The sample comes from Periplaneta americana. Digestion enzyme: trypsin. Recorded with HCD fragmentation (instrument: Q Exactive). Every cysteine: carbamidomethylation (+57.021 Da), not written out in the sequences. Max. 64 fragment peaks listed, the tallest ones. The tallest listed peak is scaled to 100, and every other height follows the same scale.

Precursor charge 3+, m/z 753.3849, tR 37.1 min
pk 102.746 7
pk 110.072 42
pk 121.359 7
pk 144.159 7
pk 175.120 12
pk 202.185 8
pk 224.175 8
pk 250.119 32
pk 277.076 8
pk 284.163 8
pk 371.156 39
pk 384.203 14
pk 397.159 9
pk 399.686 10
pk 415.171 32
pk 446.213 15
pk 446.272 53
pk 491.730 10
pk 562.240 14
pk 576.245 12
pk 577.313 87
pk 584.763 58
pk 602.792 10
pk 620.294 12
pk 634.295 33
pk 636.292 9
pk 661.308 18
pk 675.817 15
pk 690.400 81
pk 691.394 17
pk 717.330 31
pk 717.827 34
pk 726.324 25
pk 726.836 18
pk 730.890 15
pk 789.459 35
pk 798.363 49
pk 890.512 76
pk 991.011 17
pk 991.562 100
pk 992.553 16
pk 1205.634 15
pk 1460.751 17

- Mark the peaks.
  175.120 [y1 +R], 446.272 [y4 +GTI], 577.313 [y5 +M], 690.400 [y6 +I], 789.459 [y7 +V], 890.512 [y8 +T], 991.562 [y9 +T], 1205.634 [y11 +DV], 730.890 [y14^2 +PSA], 991.011 [y18^2], 415.171 [b3 +NYH], 562.240 [b4 +F], 661.308 [b5 +V], 798.363 [b6 +H], 399.686 [b6^2], 491.730 [b8^2 +PS], 584.763 [b10^2 +AD], 634.295 [b11^2 +V], 397.159 [b3-H2O], 576.245 [b10-NH3^2], 675.817 [b12-H2O^2], 726.836 [b13-NH3^2], 250.119 [a2], 371.156 [int. PSAD], 384.203 [int. HFV], 110.072 [H immonium]

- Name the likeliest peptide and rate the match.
  NYHFVHPSADVTTVIMGTIR (prob. 0.99)

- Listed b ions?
  b3, b4, b5, b6, b8, b10 and b11.

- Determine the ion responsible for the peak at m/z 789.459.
  m/z 789.459 is assigned as y7, that is, the last 7 residues (VIMGTIR), charge 1+.